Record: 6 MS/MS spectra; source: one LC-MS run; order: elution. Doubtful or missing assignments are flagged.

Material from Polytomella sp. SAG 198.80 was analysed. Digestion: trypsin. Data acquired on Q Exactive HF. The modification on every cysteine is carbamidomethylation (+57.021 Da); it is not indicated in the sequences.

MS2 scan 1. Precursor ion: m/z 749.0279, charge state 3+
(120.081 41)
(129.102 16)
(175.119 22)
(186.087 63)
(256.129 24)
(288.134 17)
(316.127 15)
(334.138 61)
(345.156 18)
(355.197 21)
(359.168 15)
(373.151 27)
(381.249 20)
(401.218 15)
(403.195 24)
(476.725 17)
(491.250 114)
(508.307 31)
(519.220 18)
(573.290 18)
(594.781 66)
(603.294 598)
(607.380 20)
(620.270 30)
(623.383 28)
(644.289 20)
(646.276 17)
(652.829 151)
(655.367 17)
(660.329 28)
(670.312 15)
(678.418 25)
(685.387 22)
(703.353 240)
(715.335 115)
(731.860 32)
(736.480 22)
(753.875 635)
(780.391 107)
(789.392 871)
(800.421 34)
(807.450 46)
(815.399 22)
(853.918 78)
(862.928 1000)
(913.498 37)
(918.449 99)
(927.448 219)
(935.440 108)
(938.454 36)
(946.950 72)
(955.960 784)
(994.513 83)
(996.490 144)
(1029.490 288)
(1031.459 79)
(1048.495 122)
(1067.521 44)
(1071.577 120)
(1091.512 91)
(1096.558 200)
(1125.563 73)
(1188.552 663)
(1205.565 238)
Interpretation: ANFGEFATTVPGVFAAGDCRR isolated at M+2
Estimated confidence: near certain
Runners-up: n/a
Molecular formula: C98H147N29O30S; Order not fixed by the main ion series: A1-N2, P11-V13, F14-D18, C19-R20
Assignments:
(120.081 41) "immonium F"
(129.102 16) "unknown"
(175.119 22) "y(1)"
(186.087 63) "b(2)"
(256.129 24) "unknown"
(288.134 17) "unknown"
(316.127 15) "b(3)-NH3"
(334.138 61) "int. FGE"
(345.156 18) "unknown"
(355.197 21) "int. TVPG"
(359.168 15) "unknown"
(373.151 27) "b(4)-NH3"
(381.249 20) "unknown"
(401.218 15) "int. PGVF"
(403.195 24) "unknown"
(476.725 17) "y(8)^2"
(491.250 114) "y(3)"
(508.307 31) "unknown"
(519.220 18) "b(5)"
(573.290 18) "unknown"
(594.781 66) "y(11)-NH3^2"
(603.294 598) "y(11)^2"
(607.380 20) "unknown"
(620.270 30) "unknown"
(623.383 28) "unknown"
(644.289 20) "unknown"
(646.276 17) "y(5)-NH3"
(652.829 151) "y(12)^2"
(655.367 17) "unknown"
(660.329 28) "unknown"
(670.312 15) "unknown"
(678.418 25) "unknown"
(685.387 22) "unknown"
(703.353 240) "y(13)^2"
(715.335 115) "unknown"
(731.860 32) "unknown"
(736.480 22) "unknown"
(753.875 635) "y(14)^2"
(780.391 107) "y(15)-H2O^2"
(789.392 871) "y(15)^2"
(800.421 34) "unknown"
(807.450 46) "unknown"
(815.399 22) "unknown"
(853.918 78) "y(16)-H2O^2"
(862.928 1000) "y(16)^2"
(913.498 37) "unknown"
(918.449 99) "y(17)-H2O^2"
(927.448 219) "y(17)^2"
(935.440 108) "unknown"
(938.454 36) "unknown"
(946.950 72) "y(18)-H2O^2"
(955.960 784) "y(18)^2"
(994.513 83) "unknown"
(996.490 144) "unknown"
(1029.490 288) "y(19)^2"
(1031.459 79) "unknown"
(1048.495 122) "unknown"
(1067.521 44) "unknown"
(1071.577 120) "unknown"
(1091.512 91) "y(10)-NH3"
(1096.558 200) "unknown"
(1125.563 73) "unknown"
(1188.552 663) "y(11)-NH3"
(1205.565 238) "unknown"

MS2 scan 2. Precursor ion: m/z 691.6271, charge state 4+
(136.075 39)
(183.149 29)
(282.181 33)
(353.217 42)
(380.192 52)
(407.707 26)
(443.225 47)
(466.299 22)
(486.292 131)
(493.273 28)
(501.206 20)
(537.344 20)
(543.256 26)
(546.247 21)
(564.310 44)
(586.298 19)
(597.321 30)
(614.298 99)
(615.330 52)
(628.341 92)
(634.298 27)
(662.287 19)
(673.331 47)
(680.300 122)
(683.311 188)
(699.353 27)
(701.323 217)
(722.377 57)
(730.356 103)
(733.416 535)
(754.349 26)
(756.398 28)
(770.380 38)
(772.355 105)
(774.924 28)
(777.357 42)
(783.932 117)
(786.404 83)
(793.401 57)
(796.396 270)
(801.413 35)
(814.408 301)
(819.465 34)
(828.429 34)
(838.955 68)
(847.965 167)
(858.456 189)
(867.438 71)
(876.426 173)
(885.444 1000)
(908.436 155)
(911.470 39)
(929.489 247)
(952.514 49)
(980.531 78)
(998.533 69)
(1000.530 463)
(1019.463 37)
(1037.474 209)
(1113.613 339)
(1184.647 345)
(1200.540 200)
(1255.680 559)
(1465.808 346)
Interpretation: unknown

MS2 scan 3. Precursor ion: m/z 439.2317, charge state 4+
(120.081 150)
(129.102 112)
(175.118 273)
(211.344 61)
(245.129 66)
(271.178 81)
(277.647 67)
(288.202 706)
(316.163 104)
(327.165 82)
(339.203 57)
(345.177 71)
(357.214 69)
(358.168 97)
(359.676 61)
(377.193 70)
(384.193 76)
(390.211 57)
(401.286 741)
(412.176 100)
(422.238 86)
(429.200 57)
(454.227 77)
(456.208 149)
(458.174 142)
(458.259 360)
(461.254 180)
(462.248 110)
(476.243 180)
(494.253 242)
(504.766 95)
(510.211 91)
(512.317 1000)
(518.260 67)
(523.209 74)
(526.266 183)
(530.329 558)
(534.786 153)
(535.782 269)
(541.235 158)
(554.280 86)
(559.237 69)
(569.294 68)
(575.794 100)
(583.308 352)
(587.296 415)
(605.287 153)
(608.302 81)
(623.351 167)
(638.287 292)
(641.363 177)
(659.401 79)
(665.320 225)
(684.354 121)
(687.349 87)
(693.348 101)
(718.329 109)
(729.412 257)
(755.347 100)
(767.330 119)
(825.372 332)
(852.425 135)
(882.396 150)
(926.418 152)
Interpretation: TDKLEPFAVAQEIIR and an aluminium ion in place of three protons (+23.958 Da), position not fixed by the fragments
Estimated confidence: very likely
Runners-up: n/a
Assignments:
(120.081 150) "immonium F"
(129.102 112) "unknown"
(175.118 273) "y(1)"
(211.344 61) "unknown"
(245.129 66) "unknown"
(271.178 81) "y(2)-NH3"
(277.647 67) "y(4)^2"
(288.202 706) "y(2)"
(316.163 104) "int. PFA"
(327.165 82) "b(3)-H2O"
(339.203 57) "unknown"
(345.177 71) "b(3)"
(357.214 69) "int. DKL"
(358.168 97) "unknown"
(359.676 61) "unknown"
(377.193 70) "y(6)^2"
(384.193 76) "unknown"
(390.211 57) "unknown"
(401.286 741) "y(3)"
(412.176 100) "unknown"
(422.238 86) "unknown"
(429.200 57) "unknown"
(454.227 77) "unknown"
(456.208 149) "unknown"
(458.174 142) "unknown"
(458.259 360) "b(4)"
(461.254 180) "unknown"
(462.248 110) "y(8)^2"
(476.243 180) "unknown"
(494.253 242) "unknown"
(504.766 95) "unknown"
(510.211 91) "unknown"
(512.317 1000) "unknown"
(518.260 67) "unknown"
(523.209 74) "unknown"
(526.266 183) "unknown"
(530.329 558) "unknown"
(534.786 153) "unknown"
(535.782 269) "y(9)^2"
(541.235 158) "unknown"
(554.280 86) "y(4)"
(559.237 69) "unknown"
(569.294 68) "b(5)-H2O"
(575.794 100) "y(10)-NH3^2"
(583.308 352) "unknown"
(587.296 415) "b(5)"
(605.287 153) "unknown"
(608.302 81) "unknown"
(623.351 167) "unknown"
(638.287 292) "unknown"
(641.363 177) "unknown"
(659.401 79) "unknown"
(665.320 225) "y(5)-NH3"
(684.354 121) "b(6)"
(687.349 87) "unknown"
(693.348 101) "unknown"
(718.329 109) "unknown"
(729.412 257) "unknown"
(755.347 100) "unknown"
(767.330 119) "unknown"
(825.372 332) "unknown"
(852.425 135) "unknown"
(882.396 150) "unknown"
(926.418 152) "unknown"

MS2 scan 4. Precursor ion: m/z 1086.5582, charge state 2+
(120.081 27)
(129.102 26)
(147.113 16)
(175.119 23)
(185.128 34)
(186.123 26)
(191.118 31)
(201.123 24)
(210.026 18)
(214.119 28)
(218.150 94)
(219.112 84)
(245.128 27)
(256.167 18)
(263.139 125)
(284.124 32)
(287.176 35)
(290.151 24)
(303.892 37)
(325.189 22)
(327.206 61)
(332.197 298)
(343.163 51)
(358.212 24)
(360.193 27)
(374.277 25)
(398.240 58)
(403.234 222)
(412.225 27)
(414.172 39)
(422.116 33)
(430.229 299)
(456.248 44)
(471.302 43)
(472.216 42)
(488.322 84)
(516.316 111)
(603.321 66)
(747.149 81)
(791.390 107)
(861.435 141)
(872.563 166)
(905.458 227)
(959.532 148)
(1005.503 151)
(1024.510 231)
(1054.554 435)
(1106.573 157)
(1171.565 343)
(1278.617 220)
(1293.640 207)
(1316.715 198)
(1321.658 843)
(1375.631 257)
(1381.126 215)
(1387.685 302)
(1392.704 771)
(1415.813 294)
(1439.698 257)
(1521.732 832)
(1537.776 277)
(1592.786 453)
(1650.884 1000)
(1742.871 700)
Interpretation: AFLALAEASQFPITM[Oxidation]LPDAK with a sodium ion in place of a proton (+21.982 Da); the site is not settled
Estimated confidence: very likely
Runners-up: n/a
Assignments:
(120.081 27) "immonium F"
(129.102 26) "y(1)-H2O"
(147.113 16) "y(1)"
(175.119 23) "unknown"
(185.128 34) "unknown"
(186.123 26) "unknown"
(191.118 31) "a(2)"
(201.123 24) "y(2)-NH3"
(210.026 18) "unknown"
(214.119 28) "unknown"
(218.150 94) "y(2)"
(219.112 84) "b(2)"
(245.128 27) "unknown"
(256.167 18) "int. ALA"
(263.139 125) "unknown"
(284.124 32) "int. PDA"
(287.176 35) "unknown"
(290.151 24) "unknown"
(303.892 37) "unknown"
(325.189 22) "unknown"
(327.206 61) "unknown"
(332.197 298) "b(3)"
(343.163 51) "unknown"
(358.212 24) "int. FPI"
(360.193 27) "unknown"
(374.277 25) "unknown"
(398.240 58) "unknown"
(403.234 222) "b(4)"
(412.225 27) "y(4)-H2O"
(414.172 39) "unknown"
(422.116 33) "unknown"
(430.229 299) "y(4)"
(456.248 44) "unknown"
(471.302 43) "unknown"
(472.216 42) "unknown"
(488.322 84) "a(5)"
(516.316 111) "b(5)"
(603.321 66) "unknown"
(747.149 81) "unknown"
(791.390 107) "y(7)"
(861.435 141) "unknown"
(872.563 166) "unknown"
(905.458 227) "unknown"
(959.532 148) "unknown"
(1005.503 151) "unknown"
(1024.510 231) "b(10)"
(1054.554 435) "precursor-CH4SO^2"
(1106.573 157) "unknown"
(1171.565 343) "b(11)"
(1278.617 220) "unknown"
(1293.640 207) "unknown"
(1316.715 198) "unknown"
(1321.658 843) "unknown"
(1375.631 257) "unknown"
(1381.126 215) "unknown"
(1387.685 302) "unknown"
(1392.704 771) "unknown"
(1415.813 294) "unknown"
(1439.698 257) "unknown"
(1521.732 832) "unknown"
(1537.776 277) "unknown"
(1592.786 453) "y(15)-CH4SO"
(1650.884 1000) "unknown"
(1742.871 700) "b(16)"

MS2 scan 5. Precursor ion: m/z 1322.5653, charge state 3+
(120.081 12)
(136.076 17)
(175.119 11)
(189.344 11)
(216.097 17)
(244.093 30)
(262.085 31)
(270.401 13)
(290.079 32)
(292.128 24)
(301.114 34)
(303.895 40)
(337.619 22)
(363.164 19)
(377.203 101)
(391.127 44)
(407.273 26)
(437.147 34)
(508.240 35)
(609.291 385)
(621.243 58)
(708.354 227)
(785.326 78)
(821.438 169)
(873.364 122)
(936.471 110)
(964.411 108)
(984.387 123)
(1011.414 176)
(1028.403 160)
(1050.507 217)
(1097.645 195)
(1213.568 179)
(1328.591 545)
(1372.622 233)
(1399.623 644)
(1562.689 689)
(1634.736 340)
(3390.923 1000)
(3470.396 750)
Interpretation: NEGIDM[Oxidation]THNPEFTTCEFYQAYADYNDLVTMTEK isolated at M+2
Estimated confidence: very likely
Runners-up: n/a
Molecular formula: C171H247N41O62S3; Order not fixed by the main ion series: N1-E2, I4-N9, P10-A20, T31-K33
Assignments:
(120.081 12) "immonium F"
(136.076 17) "immonium Y"
(175.119 11) "unknown"
(189.344 11) "unknown"
(216.097 17) "a(2)"
(244.093 30) "b(2)"
(262.085 31) "int. TC"
(270.401 13) "unknown"
(290.079 32) "int. CE"
(292.128 24) "int. YQ"
(301.114 34) "b(3)"
(303.895 40) "unknown"
(337.619 22) "unknown"
(363.164 19) "int. YQA"
(377.203 101) "y(3)"
(391.127 44) "int. TCE"
(407.273 26) "unknown"
(437.147 34) "int. CEF"
(508.240 35) "y(4)"
(609.291 385) "y(5)"
(621.243 58) "unknown"
(708.354 227) "y(6)"
(785.326 78) "unknown"
(821.438 169) "y(7)"
(873.364 122) "unknown"
(936.471 110) "y(8)"
(964.411 108) "b(9)-CH4SO"
(984.387 123) "unknown"
(1011.414 176) "unknown"
(1028.403 160) "b(9)"
(1050.507 217) "y(9)"
(1097.645 195) "unknown"
(1213.568 179) "y(10)"
(1328.591 545) "y(11)"
(1372.622 233) "unknown"
(1399.623 644) "y(12)"
(1562.689 689) "y(13)"
(1634.736 340) "unknown"
(3390.923 1000) "unknown"
(3470.396 750) "unknown"

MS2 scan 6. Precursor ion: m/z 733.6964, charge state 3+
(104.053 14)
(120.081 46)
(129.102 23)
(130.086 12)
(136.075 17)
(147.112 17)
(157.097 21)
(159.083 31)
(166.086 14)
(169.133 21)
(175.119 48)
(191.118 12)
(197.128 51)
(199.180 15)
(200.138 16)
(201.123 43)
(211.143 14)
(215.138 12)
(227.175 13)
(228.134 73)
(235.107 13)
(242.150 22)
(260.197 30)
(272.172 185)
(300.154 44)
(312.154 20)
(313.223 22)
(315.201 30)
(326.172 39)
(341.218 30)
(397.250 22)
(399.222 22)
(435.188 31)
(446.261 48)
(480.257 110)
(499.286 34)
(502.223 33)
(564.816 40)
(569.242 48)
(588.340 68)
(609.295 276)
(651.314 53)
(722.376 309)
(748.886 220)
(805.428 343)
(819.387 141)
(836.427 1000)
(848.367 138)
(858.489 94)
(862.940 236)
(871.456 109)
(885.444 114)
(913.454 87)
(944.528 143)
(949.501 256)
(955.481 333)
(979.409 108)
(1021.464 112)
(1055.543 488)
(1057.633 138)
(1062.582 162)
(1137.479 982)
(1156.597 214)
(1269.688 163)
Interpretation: ASMGQDISPIDLINIESFAR and a sodium ion in place of a proton (+21.982 Da), position not fixed by the fragments
Estimated confidence: very likely
Runners-up: n/a
Assignments:
(104.053 14) "immonium M"
(120.081 46) "immonium F"
(129.102 23) "unknown"
(130.086 12) "unknown"
(136.075 17) "unknown"
(147.112 17) "unknown"
(157.097 21) "unknown"
(159.083 31) "unknown"
(166.086 14) "unknown"
(169.133 21) "unknown"
(175.119 48) "y(1)"
(191.118 12) "unknown"
(197.128 51) "unknown"
(199.180 15) "int. LI-CO"
(200.138 16) "int. IN-CO"
(201.123 43) "int. IS"
(211.143 14) "int. PI"
(215.138 12) "unknown"
(227.175 13) "int. LI"
(228.134 73) "int. IN"
(235.107 13) "int. SF"
(242.150 22) "unknown"
(260.197 30) "unknown"
(272.172 185) "unknown"
(300.154 44) "unknown"
(312.154 20) "unknown"
(313.223 22) "unknown"
(315.201 30) "unknown"
(326.172 39) "unknown"
(341.218 30) "int. LIN"
(397.250 22) "unknown"
(399.222 22) "unknown"
(435.188 31) "int. ESFA"
(446.261 48) "unknown"
(480.257 110) "y(4)"
(499.286 34) "unknown"
(502.223 33) "unknown"
(564.816 40) "unknown"
(569.242 48) "unknown"
(588.340 68) "unknown"
(609.295 276) "y(5)"
(651.314 53) "unknown"
(722.376 309) "y(6)"
(748.886 220) "y(13)^2"
(805.428 343) "y(14)^2"
(819.387 141) "y(7)-NH3"
(836.427 1000) "y(7)"
(848.367 138) "unknown"
(858.489 94) "unknown"
(862.940 236) "y(15)^2"
(871.456 109) "unknown"
(885.444 114) "unknown"
(913.454 87) "unknown"
(944.528 143) "unknown"
(949.501 256) "y(8)"
(955.481 333) "y(17)^2"
(979.409 108) "unknown"
(1021.464 112) "unknown"
(1055.543 488) "unknown"
(1057.633 138) "unknown"
(1062.582 162) "y(9)"
(1137.479 982) "b(11)"
(1156.597 214) "unknown"
(1269.688 163) "unknown"